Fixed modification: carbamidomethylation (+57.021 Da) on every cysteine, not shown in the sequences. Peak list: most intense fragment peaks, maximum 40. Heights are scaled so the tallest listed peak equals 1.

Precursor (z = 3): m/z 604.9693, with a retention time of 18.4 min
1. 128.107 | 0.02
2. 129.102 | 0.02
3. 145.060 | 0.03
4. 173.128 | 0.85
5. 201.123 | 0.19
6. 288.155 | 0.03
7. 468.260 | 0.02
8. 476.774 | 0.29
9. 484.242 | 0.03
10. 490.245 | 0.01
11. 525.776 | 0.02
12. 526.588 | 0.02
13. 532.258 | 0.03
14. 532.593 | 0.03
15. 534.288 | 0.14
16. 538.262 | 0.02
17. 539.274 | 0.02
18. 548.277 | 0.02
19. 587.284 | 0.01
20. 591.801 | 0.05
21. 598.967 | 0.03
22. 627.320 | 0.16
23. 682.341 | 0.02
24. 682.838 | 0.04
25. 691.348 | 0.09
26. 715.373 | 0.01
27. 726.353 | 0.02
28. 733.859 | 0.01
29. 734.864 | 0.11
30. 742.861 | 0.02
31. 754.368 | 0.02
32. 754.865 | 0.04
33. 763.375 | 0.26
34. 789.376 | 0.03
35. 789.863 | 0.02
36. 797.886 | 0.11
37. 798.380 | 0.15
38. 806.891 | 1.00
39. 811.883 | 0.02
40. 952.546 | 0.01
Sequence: SLSGSQADDHIARRTAQ 99%
Calculated mass: 1811.8874 Da
Matched intensity: 92%
Backbone bonds with an ion: 8 of 16
Protein: Dihydropyrimidinase-related protein 4 (DPYSL4, O14531)
Location: 540-556
Taxon: Homo sapiens
Cleavage: one end was not made by the enzyme
Order not shown by the fragments: S1-L2, H10-Q17
Annotation:
1. 128.107 | 0.02 "?"
2. 129.102 | 0.02 "?"
3. 145.060 | 0.03 "int SG"
4. 173.128 | 0.85 "a2"
5. 201.123 | 0.19 "b2"
6. 288.155 | 0.03 "b3"
7. 468.260 | 0.02 "y8-NH3++"
8. 476.774 | 0.29 "y8++"
9. 484.242 | 0.03 "?"
10. 490.245 | 0.01 "?"
11. 525.776 | 0.02 "y9-NH3++"
12. 526.588 | 0.02 "?"
13. 532.258 | 0.03 "?"
14. 532.593 | 0.03 "?"
15. 534.288 | 0.14 "y9++"
16. 538.262 | 0.02 "y15+++"
17. 539.274 | 0.02 "?"
18. 548.277 | 0.02 "?"
19. 587.284 | 0.01 "?"
20. 591.801 | 0.05 "y10++"
21. 598.967 | 0.03 "prec-H2O+++"
22. 627.320 | 0.16 "y11++"
23. 682.341 | 0.02 "y12-H2O++"
24. 682.838 | 0.04 "y12-NH3++"
25. 691.348 | 0.09 "y12++"
26. 715.373 | 0.01 "?"
27. 726.353 | 0.02 "y13-NH3++"
28. 733.859 | 0.01 "?"
29. 734.864 | 0.11 "y13++"
30. 742.861 | 0.02 "?"
31. 754.368 | 0.02 "y14-H2O++"
32. 754.865 | 0.04 "y14-NH3++"
33. 763.375 | 0.26 "y14++"
34. 789.376 | 0.03 "?"
35. 789.863 | 0.02 "?"
36. 797.886 | 0.11 "y15-H2O++"
37. 798.380 | 0.15 "y15-NH3++"
38. 806.891 | 1.00 "y15++"
39. 811.883 | 0.02 "?"
40. 952.546 | 0.01 "y8"

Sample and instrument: Species of origin: Homo sapiens. Conditions of this sample: material: prefrontal cortex, sarkosyl-insoluble filament extract; clinical group: FTLD-TDP type C; extract: sarkosyl-insoluble, chymotrypsin digest; fraction: 2. Proteolytic enzyme: chymotrypsin. Acquisition: HCD on Q Exactive Plus.